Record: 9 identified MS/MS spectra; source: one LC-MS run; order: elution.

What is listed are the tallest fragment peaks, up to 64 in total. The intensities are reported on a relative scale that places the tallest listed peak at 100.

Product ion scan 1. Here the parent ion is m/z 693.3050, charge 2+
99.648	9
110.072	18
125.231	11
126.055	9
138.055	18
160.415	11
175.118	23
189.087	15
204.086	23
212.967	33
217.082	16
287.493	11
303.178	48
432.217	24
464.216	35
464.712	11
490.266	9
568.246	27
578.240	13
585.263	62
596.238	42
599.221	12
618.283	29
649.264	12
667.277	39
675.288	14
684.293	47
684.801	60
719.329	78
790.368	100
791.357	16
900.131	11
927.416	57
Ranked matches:
1. SEGGQHATGEEQR - high
Share of listed intensity explained: 78%
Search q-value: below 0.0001
Order not fixed by the main ion series: S1-E2, G3-Q5, G9-E10
Interpreted peaks:
- 110.072: Imm-H
- 175.118: y1
- 189.087: a2
- 217.082: b2
- 303.178: y2
- 432.217: y3
- 464.216: y8^2
- 568.246: a6
- 585.263: y11^2
- 596.238: b6
- 618.283: y5
- 649.264: b7-H2O
- 667.277: b7
- 684.293: precursor-H2O^2
- 684.801: precursor-H2O^2+i
- 719.329: y6
- 790.368: y7
- 927.416: y8

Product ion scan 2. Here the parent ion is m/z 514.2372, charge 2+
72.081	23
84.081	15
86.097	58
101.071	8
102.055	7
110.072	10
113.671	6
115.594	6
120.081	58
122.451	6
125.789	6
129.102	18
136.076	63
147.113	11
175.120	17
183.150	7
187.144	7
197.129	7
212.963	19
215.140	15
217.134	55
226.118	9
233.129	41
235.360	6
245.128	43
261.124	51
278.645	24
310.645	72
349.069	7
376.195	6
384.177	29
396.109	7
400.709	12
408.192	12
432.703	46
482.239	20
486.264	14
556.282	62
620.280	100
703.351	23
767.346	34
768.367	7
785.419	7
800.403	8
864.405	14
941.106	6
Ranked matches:
1. YPFPM[+15.9949]SNR - high
Share of listed intensity explained: 73%
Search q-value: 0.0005
Order not fixed by the main ion series: P4-M5, S6-N7
Interpreted peaks:
- 120.081: Imm-F
- 136.076: Imm-Y
- 175.120: y1
- 217.134: internal-PF-CO
- 233.129: a2
- 245.128: internal-PF
- 261.124: b2
- 278.645: y5-CH4SO^2
- 310.645: y5^2
- 376.195: y3
- 384.177: y6^2
- 400.709: y7-CH4SO^2
- 408.192: b3
- 432.703: y7^2
- 482.239: precursor-CH4SO^2
- 556.282: y5-CH4SO
- 620.280: y5
- 703.351: y6-CH4SO
- 767.346: y6
- 800.403: y7-CH4SO
- 864.405: y7

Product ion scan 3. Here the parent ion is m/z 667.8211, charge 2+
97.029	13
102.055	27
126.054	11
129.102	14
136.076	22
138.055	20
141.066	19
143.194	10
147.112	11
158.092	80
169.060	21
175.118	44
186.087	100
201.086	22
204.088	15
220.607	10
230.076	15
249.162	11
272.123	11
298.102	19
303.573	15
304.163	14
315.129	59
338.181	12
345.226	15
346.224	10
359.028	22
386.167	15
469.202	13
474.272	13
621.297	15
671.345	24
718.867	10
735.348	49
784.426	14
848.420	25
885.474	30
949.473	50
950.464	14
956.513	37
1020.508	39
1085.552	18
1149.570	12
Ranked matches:
1. NAEATLNM[+15.9949]EGLR - high
Share of listed intensity explained: 74%
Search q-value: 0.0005
Order not fixed by the main ion series: N1-A2, G10-L11
Interpreted peaks:
- 102.055: Imm-E
- 158.092: a2
- 169.060: b2-NH3
- 175.118: y1
- 186.087: b2
- 201.086: internal-AE
- 272.123: internal-AEA
- 298.102: b3-NH3
- 315.129: b3
- 345.226: y3
- 386.167: b4
- 469.202: b5-H2O
- 474.272: y4
- 621.297: y5
- 671.345: y6-CH4SO
- 735.348: y6
- 784.426: y7-CH4SO
- 848.420: y7
- 885.474: y8-CH4SO
- 949.473: y8
- 956.513: y9-CH4SO
- 1020.508: y9
- 1085.552: y10-CH4SO
- 1149.570: y10

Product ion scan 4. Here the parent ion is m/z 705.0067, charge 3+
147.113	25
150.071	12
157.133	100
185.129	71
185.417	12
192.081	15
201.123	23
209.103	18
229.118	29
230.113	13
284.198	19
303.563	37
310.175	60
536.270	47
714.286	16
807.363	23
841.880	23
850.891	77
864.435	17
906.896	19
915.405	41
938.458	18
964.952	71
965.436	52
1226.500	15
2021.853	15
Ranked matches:
1. AIVESGTEEENYRVPEYK - fairly high
Share of listed intensity explained: 72%
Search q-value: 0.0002
Protein's organism: Bos taurus
Order not fixed by the main ion series: A1-I2, G6-V14, P15-E16
Interpreted peaks:
- 147.113: y1
- 157.133: a2
- 185.129: b2
- 201.123: internal-VE-CO
- 229.118: internal-VE
- 284.198: b3
- 310.175: y2
- 536.270: y4
- 807.363: y13^2
- 841.880: y14-H2O^2
- 850.891: y14^2
- 906.896: y15-NH3^2
- 915.405: y15^2
- 964.952: y16^2

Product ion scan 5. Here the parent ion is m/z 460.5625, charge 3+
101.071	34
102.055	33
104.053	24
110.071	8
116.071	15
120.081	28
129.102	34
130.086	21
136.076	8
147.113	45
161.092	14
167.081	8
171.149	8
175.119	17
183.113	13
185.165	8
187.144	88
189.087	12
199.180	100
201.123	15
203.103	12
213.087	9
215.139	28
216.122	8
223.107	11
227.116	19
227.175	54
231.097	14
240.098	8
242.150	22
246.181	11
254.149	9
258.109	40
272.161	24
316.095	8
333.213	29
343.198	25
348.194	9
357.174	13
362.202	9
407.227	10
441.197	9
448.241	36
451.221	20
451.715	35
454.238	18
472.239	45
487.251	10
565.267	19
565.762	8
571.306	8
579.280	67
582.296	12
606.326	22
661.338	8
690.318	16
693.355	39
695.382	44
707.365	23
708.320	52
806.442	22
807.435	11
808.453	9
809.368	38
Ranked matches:
1. TLQEVTEMDSVK - high
Share of listed intensity explained: 44%
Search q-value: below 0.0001
Protein's organism: Bos taurus
Order not fixed by the main ion series: T1-L2
Interpreted peaks:
- 101.071: Imm-Q
- 102.055: Imm-E
- 104.053: Imm-M
- 129.102: y1-H2O
- 130.086: y1-NH3
- 147.113: y1
- 187.144: a2
- 215.139: b2
- 246.181: y2
- 333.213: y3
- 343.198: b3
- 357.174: internal-QEV
- 448.241: y4
- 472.239: b4
- 571.306: b5
- 579.280: y5
- 690.318: y6-H2O
- 708.320: y6
- 809.368: y7

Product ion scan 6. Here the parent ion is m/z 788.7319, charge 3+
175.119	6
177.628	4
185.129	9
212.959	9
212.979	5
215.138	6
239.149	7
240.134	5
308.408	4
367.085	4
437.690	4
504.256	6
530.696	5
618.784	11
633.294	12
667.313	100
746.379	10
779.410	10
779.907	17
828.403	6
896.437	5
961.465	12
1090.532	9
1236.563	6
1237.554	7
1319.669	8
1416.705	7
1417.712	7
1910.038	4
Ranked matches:
1. LASSEGFQKPSASLSQLESQNR - fairly high
Share of listed intensity explained: 28%
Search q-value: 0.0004
Protein's organism: Bos taurus
Order not fixed by the main ion series: L1-A2, S3-K9, S11-L14, S15-Q16, S19-N21
Interpreted peaks:
- 175.119: y1
- 185.129: b2
- 504.256: y4
- 633.294: y5
- 746.379: y6
- 961.465: y8
- 1090.532: y20^2
- 1319.669: y12
- 1416.705: y13
- 1417.712: y13+i

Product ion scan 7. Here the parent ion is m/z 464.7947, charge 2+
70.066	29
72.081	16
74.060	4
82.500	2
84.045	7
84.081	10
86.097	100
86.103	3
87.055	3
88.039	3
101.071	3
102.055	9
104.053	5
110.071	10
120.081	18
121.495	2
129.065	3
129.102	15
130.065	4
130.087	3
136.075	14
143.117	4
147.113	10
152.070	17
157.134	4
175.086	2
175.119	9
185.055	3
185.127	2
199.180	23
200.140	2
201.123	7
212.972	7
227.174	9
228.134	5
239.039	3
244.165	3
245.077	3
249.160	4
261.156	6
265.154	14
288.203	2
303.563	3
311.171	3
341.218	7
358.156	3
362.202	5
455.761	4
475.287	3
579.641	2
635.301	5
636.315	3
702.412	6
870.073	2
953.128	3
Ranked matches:
1. ILNILTNK - high
Share of listed intensity explained: 45%
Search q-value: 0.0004
Protein's organism: Bos taurus
Order not fixed by the main ion series: none
Interpreted peaks:
- 74.060: Imm-T
- 84.081: Imm-K-NH3
- 86.097: Imm-L/I
- 87.055: Imm-N
- 129.102: y1-H2O
- 130.087: y1-NH3
- 147.113: y1
- 199.180: a2
- 227.174: b2
- 261.156: y2
- 341.218: b3
- 362.202: y3
- 475.287: y4
- 702.412: y6

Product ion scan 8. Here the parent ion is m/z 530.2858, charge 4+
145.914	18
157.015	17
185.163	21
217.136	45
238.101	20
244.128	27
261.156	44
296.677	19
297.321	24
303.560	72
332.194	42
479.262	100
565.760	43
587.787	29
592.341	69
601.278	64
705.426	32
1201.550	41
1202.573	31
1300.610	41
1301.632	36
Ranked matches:
1. MLQEDELRDAVLLLFANK - fairly high
Share of listed intensity explained: 68%
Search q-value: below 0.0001
Protein's organism: Bos taurus
Order not fixed by the main ion series: M1-D9, N17-K18
Interpreted peaks:
- 217.136: a2
- 244.128: y2-NH3
- 261.156: y2
- 296.677: y5^2
- 332.194: y3
- 479.262: y4
- 565.760: b9^2
- 592.341: y5
- 601.278: b10^2
- 705.426: y6
- 1201.550: b10
- 1300.610: b11

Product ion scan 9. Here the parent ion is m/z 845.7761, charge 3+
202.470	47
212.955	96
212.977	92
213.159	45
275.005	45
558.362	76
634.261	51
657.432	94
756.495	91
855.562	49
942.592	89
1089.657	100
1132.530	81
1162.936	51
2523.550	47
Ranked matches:
1. KEDITMWEVNEAFSVVVLANIK - fairly high
Share of listed intensity explained: 59%
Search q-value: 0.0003
Protein's organism: Bos taurus
Order not fixed by the main ion series: K1-V9, N10-A12, L18-K22
Interpreted peaks:
- 213.159: internal-VL
- 558.362: y5
- 657.432: y6
- 756.495: y7
- 855.562: y8
- 942.592: y9
- 1089.657: y10
- 1132.530: b9

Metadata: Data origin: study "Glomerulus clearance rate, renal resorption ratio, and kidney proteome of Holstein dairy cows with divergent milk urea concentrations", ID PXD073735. The sample was sourced from Bos taurus. Sample details: strain: German Holstein; material: kidney cortex and medulla; medium: total mixed ration, 15% crude protein. Digested with trypsin. Analysis was carried out on Q Exactive HF.